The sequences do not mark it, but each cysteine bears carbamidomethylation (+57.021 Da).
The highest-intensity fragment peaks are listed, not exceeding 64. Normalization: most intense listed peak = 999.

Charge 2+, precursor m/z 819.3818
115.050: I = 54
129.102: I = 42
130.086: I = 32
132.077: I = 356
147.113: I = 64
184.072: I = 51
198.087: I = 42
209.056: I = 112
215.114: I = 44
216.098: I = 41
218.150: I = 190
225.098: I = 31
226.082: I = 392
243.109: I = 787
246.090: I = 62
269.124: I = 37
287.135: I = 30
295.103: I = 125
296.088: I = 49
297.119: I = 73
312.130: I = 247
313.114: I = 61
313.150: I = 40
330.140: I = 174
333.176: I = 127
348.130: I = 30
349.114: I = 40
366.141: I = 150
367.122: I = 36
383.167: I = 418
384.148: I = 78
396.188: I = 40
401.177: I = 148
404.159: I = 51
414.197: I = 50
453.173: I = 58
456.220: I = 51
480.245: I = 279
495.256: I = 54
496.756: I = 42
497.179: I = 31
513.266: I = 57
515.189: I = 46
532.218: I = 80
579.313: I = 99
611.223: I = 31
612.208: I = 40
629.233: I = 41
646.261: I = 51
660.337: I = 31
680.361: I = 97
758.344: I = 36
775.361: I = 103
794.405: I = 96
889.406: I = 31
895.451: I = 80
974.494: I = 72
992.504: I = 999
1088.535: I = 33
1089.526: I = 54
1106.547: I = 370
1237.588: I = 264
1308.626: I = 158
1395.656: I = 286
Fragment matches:
| m/z | ion |
|---|---|
| 147.113 | y1 +K |
| 218.150 | y2 +A |
| 333.176 | y3 +D |
| 480.245 | y4 +F |
| 579.313 | y5 +V |
| 680.361 | y6 +T |
| 794.405 | y7 +N |
| 895.451 | y8 +T |
| 992.504 | y9 +P |
| 496.756 | y9^2+ |
| 1106.547 | y10 +N |
| 1237.588 | y11 +M |
| 1308.626 | y12 +A |
| 1395.656 | y13 +S |
| 243.109 | b2 +NQ |
| 330.140 | b3 +S |
| 401.177 | b4 +A |
| 532.218 | b5 +M |
| 646.261 | b6 +N |
| 129.102 | y1-H2O |
| 130.086 | y1-NH3 |
| 974.494 | y9-H2O |
| 1088.535 | y10-H2O |
| 1089.526 | y10-NH3 |
| 225.098 | b2-H2O |
| 226.082 | b2-NH3 |
| 312.130 | b3-H2O |
| 313.114 | b3-NH3 |
| 383.167 | b4-H2O |
| 384.148 | b4-NH3 |
| 515.189 | b5-NH3 |
| 629.233 | b6-NH3 |
| 215.114 | a2 |
| 198.087 | int QS-H2O |
| 216.098 | int QS |
| 246.090 | int MN |
| 269.124 | int QSA-H2O |
| 287.135 | int QSA |
| 313.150 | int NPT |
| 404.159 | int SAMN |
| 414.197 | int PTNT |
| 513.266 | int PTNTV |
| 660.337 | int PTNTVF |
Putative IDs:
1. NQSAMNPTNTVFDAK [confident, 99%]
Modified residues: none
Calculated mass: 1636.7515 Da
Share of listed intensity explained: 81%
Cleavages seen: 13 of 14
Protein match: non-chaperonin molecular chaperone ATPase (A0A0F7ST05)
Taxon: Phaffia rhodozyma
Neutral mass: 1636.749 Da
Order not shown by the fragments: N1-Q2

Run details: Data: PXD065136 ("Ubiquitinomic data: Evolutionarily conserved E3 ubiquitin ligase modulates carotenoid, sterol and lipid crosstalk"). Taxon: Phaffia rhodozyma. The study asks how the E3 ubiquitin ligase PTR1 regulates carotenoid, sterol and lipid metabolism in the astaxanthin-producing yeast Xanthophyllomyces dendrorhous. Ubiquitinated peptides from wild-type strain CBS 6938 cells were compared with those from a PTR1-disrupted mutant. Experimental condition: strain: CBS 6938; material: cells; time: 12 h culture; extract: K-ε-GG ubiquitin remnant peptide enrichment. Enzyme used for proteolysis: trypsin. Run on Q Exactive HF-X, fragmented with HCD.